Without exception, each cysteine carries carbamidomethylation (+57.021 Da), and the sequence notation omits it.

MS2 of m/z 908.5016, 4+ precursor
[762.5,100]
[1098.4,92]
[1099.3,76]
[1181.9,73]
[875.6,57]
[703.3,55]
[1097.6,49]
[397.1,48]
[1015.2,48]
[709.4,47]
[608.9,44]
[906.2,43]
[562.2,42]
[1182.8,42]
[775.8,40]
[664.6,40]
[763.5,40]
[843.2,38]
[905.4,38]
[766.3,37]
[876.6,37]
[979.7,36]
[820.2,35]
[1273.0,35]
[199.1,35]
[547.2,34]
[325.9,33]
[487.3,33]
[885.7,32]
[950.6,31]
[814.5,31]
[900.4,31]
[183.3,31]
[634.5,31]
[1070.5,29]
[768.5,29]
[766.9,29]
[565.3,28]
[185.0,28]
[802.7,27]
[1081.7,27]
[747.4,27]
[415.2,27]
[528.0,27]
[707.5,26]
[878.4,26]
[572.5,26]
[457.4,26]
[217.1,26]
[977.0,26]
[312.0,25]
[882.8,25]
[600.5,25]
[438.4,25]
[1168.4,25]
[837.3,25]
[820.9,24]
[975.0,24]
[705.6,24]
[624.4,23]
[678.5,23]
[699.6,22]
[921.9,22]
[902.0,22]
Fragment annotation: {"547.2": "y4", "634.5": "y5", "705.6": "y6", "762.5": "y7", "875.6": "y8", "438.4": "y8^2+", "624.4": "b13^2+", "709.4": "b15^2+", "572.5": "b18^3+", "921.9": "b19^2+", "950.6": "b20^2+", "1015.2": "b21^2+", "1181.9": "b24^2+", "766.3": "b16^2+ or y14^2+", "763.5": "y7 isotope", "876.6": "y8 isotope"}
What it could be:
1. SIASTRPGGHIGLIGLLAQGEAFDPLAILGASCIVR: good
Modified residues: only the fixed ones | Monoisotopic mass: 3629.9716 Da | Explained intensity: 29% | Source protein: NAD(P)-dependent alcohol dehydrogenase (KEC54_17415, A0AAX3W9V0) | Residues whose order the peaks leave open: S1-L13, I14-G15, L16-A18, A22-D24, P25-I28, C33-R36

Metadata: Species of origin: Methylorubrum extorquens PA1. Sample conditions: strain: PA1; material: bacterial cells. Enzyme: trypsin. How were the spectra acquired? On Orbitrap Fusion, using HCD. Expect fragment mass errors of up to 0.5 m/z.